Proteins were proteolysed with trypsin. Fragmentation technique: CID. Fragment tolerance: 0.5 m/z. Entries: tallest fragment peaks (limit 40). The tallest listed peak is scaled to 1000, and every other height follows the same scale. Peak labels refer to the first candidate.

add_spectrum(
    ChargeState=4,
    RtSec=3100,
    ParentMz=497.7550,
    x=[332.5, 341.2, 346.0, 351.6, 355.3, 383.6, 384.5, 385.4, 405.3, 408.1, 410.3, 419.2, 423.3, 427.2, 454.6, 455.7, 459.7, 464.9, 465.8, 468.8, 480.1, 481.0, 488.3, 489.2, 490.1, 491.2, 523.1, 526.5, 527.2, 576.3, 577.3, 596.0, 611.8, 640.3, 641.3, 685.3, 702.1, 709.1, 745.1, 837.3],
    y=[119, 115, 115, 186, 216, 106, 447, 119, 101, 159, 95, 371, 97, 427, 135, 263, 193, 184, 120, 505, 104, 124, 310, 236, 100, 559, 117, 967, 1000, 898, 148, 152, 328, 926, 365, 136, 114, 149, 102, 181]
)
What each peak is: 455.7 (y(8)²⁺); 491.2 (y(9)²⁺); 527.2 (y(10)²⁺); 351.6 (y(10)³⁺); 576.3 (y(11)²⁺); 611.8 (y(12)²⁺); 640.3 (y(13)²⁺); 427.2 (y(13)³⁺); 596.0 (b(5)); 709.1 (b(6)); 355.3 (b(6)²⁺); 383.6 (b(7)²⁺); 837.3 (b(8)); 419.2 (b(8)²⁺); 468.8 (b(9)²⁺); 459.7 (b(9)-H2O²⁺); 384.5 (y(11)³⁺ or y(6)²⁺)
Candidates, best first:
#1 EHLSELGAVAAAAFAHHEK 90%
Cleavages seen: 7 of 18
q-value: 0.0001
Measured neutral mass: 1986.991 Da